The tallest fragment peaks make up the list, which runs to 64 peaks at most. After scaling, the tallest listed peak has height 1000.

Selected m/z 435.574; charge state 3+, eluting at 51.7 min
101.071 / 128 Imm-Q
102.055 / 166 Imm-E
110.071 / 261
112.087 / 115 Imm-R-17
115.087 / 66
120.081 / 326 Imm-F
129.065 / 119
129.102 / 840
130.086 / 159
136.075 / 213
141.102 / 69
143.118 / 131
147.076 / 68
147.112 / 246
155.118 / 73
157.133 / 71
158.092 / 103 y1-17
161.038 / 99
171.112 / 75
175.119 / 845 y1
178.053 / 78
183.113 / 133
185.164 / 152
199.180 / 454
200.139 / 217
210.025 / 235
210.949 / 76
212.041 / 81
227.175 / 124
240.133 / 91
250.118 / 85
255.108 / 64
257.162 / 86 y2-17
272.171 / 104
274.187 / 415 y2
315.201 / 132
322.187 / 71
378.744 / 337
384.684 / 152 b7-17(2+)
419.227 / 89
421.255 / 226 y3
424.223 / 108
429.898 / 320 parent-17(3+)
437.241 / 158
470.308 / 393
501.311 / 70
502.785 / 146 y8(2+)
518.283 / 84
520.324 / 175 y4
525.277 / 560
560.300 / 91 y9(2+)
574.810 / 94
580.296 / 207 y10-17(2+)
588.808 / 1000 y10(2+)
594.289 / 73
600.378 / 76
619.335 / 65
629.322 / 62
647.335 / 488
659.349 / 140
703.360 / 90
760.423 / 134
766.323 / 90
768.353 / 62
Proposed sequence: KGDREAQVFVR
Posterior probability: 0.99
Modifications: none
Molecular formula: C56H93N19O17
Cleavages seen: 7 of 10
Protein match: Protein unc-13 homolog D (UNC13D, Q70J99)
Observed mass: 1303.700 Da
Stretches of unproven order: R4-Q7

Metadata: Sample origin: Homo sapiens. Sample conditions: strain: primary erythroid progenitor (CFU-E) cells; material: whole cell lysate; clinical group: healthy donor; treatment: unstimulated, growth factor deprived; method: label-free LC-MS/MS, Q Exactive. Proteins were proteolysed with trypsin. The method of fragmentation was HCD.